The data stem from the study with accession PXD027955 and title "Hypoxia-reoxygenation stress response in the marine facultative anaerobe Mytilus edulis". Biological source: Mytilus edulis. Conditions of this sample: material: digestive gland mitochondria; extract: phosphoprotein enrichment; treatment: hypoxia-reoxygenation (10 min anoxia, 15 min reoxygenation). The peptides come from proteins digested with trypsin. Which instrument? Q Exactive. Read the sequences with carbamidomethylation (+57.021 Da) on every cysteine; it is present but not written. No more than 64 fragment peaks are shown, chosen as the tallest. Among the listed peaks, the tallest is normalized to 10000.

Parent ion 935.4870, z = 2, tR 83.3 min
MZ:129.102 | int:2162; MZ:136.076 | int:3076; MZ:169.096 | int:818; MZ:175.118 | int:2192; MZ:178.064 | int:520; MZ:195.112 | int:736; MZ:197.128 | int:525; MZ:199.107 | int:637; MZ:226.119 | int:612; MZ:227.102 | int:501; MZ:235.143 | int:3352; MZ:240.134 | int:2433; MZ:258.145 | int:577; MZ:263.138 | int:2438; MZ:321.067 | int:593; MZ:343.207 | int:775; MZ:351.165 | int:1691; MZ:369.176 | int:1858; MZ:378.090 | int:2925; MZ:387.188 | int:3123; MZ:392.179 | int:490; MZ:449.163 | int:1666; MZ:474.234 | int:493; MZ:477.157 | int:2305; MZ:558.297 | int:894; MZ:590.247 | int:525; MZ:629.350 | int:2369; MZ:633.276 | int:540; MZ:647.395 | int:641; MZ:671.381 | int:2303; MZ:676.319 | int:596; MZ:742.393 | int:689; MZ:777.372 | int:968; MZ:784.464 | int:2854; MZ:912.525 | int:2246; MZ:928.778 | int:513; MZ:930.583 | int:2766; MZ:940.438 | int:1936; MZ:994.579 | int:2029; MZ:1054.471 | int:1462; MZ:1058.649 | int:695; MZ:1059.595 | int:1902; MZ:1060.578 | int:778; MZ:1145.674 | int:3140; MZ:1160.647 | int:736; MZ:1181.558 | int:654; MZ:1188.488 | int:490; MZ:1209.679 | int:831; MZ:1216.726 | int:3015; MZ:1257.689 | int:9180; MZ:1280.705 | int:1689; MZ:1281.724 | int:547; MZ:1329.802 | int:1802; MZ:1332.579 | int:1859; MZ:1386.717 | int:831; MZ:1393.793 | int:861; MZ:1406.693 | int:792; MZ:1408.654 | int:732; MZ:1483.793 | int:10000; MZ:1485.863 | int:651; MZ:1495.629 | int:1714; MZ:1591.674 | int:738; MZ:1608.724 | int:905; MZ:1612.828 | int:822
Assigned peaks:
175.118  y1 +R
343.207  y3 +PA
558.297  y5 +TN
671.381  y6 +L
784.464  y7 +I
912.525  y8 +Q
1059.595  y9 +F
1160.647  y10 +T
1257.689  y11 +P
629.350  y11++
1386.717  y12 +E
1483.793  y13 +P
742.393  y13++
1612.828  y14 +E
258.145  b2 +EK
387.188  b3 +E
240.134  b2-H2O
369.176  b3-H2O
940.438  b8-H2O
169.096  int(PA)
199.107  int(PT)
227.102  int(EP)
474.234  int(PTFQ)
Possible sequences:
#1 EKEPEPTFQILTNPAR | 99%
Modifications: none
Formula: C83H132N22O27
Monoisotopic mass: 1868.9632 Da
Share of listed intensity explained: 48%
Backbone bonds with an ion: 12 of 15
From protein: PSMD1 (MEDL_53867, A0A8S3U7V1)
Residues: 288-303
Order not shown by the fragments: E1-K2, T12-N13, P14-A15